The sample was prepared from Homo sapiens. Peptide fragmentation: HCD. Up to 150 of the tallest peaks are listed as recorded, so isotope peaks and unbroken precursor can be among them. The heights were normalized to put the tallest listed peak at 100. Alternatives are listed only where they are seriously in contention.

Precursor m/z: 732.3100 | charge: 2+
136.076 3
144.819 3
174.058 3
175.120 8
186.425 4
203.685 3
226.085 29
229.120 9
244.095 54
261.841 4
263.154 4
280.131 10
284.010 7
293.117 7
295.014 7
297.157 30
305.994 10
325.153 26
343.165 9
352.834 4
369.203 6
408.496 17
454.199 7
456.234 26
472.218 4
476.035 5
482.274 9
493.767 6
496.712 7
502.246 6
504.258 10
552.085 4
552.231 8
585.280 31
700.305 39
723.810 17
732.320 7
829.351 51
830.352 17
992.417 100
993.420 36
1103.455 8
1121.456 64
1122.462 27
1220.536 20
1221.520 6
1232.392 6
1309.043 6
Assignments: 175.120 y1, 369.203 y3, 456.234 y4, 585.280 y5, 700.305 y6, 829.351 y7, 992.417 y8, 496.712 y8²⁺, 1121.456 y9, 1220.536 y10, 244.095 b2, 343.165 b3, 1103.455 y9-H2O, 552.231 y9-H2O²⁺, 226.085 b2-H2O, 325.153 b3-H2O, 454.199 b4-H2O, 229.120 int(VE), 293.117 int(EY), 136.076 imm Y, 830.352 y7 13C, 993.420 y8 13C, 1122.462 y9 13C
Candidate peptides: {"ENVEYEDESGHR": 0.99}
Mods: none | Formula: C59H86N18O26 | Error: +6.4 ppm | Matched intensity: 76% | Measured neutral mass: 1462.605 Da